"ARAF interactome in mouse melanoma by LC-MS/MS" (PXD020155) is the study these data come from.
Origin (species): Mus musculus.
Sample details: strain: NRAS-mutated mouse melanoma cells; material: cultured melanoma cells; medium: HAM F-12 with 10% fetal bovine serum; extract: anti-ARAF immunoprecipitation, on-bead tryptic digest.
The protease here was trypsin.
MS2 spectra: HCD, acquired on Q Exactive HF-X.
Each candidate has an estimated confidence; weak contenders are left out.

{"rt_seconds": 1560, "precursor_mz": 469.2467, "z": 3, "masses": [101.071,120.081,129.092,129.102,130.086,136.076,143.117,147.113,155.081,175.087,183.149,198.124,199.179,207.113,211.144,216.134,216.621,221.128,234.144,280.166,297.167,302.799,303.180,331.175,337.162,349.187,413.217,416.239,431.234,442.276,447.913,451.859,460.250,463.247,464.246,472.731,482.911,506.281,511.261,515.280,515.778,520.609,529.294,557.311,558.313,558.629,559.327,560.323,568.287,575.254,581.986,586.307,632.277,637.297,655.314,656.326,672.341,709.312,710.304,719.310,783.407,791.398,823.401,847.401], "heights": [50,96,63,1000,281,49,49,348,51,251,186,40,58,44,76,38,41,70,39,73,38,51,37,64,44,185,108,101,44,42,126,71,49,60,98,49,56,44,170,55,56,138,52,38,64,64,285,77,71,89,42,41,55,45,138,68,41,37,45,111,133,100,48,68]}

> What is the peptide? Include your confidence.
GM[+15.9949]RVDGSKPIW[+15.9949]K
Chance of being right: 90%
Other candidates: -

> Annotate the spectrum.
| m/z | ion |
|---|---|
| 129.10 | y1-H2O |
| 130.09 | y1-NH3 |
| 147.11 | y1 |
| 280.17 | y4 2+ |
| 297.17 | b3-CH4SO |
| 331.18 | y2-H2O |
| 349.19 | y2 |
| 413.22 | internal-PIW[+15.9949] |
| 416.24 | y7 2+ |
| 447.91 | prec-CH4SO 3+ |
| 463.25 | prec-H2O 3+ |
| 472.73 | b9 2+ |
| 511.26 | b5-CH4SO |
| 559.33 | y4 |
| 575.25 | b5 |
| 632.28 | b6 |
| 655.31 | b7-CH4SO |
| 719.31 | b7 |
| 783.41 | b8-CH4SO |
| 847.40 | b8 |

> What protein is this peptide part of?
FMR1-interacting protein NUFIP2 (Nufip2, Q5F2E7), residues 270 to 281.

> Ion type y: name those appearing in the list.
y1, y2, y4 and y7.

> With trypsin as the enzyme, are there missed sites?
No cut occurred after R3, so the count is 1.